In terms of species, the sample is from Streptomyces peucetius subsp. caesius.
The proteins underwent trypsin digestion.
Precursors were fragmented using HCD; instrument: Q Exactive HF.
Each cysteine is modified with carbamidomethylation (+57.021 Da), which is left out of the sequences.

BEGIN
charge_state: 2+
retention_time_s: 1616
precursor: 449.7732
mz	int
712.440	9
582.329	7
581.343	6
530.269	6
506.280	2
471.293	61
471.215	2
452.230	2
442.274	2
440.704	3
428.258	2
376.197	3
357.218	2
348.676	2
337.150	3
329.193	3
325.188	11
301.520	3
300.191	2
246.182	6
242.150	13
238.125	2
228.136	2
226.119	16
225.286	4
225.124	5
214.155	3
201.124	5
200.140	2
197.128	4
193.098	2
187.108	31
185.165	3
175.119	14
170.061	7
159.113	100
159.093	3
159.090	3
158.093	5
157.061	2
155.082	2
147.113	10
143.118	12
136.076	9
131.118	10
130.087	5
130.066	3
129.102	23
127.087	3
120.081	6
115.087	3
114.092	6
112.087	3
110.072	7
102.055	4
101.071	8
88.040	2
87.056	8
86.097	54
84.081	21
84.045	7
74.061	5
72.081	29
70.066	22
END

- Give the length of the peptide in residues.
  Length: 8 residues.

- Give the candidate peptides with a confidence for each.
  SVLQPQVK - confident, 99%

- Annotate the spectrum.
  70.066 imm. P, 72.081 imm. V, 84.045 imm. Q-NH3, 84.081 imm. K-NH3, 86.097 imm. L/I, 101.071 imm. Q, 129.102 y1-H2O, 130.087 y1-NH3, 147.113 y1, 159.113 a2, 187.108 b2, 200.140 internal-QV-CO, 214.155 internal-LQ-CO, 226.119 internal-QP, 228.136 internal-QV, 242.150 internal-LQ, 246.182 y2, 300.191 b3, 325.188 internal-PQV, 357.218 y3-NH3, 471.293 y4, 582.329 y5-NH3, 712.440 y6

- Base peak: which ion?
  The signal at m/z 159.113 is annotated a2: the first 2 residues (SV), charge 1+, minus CO.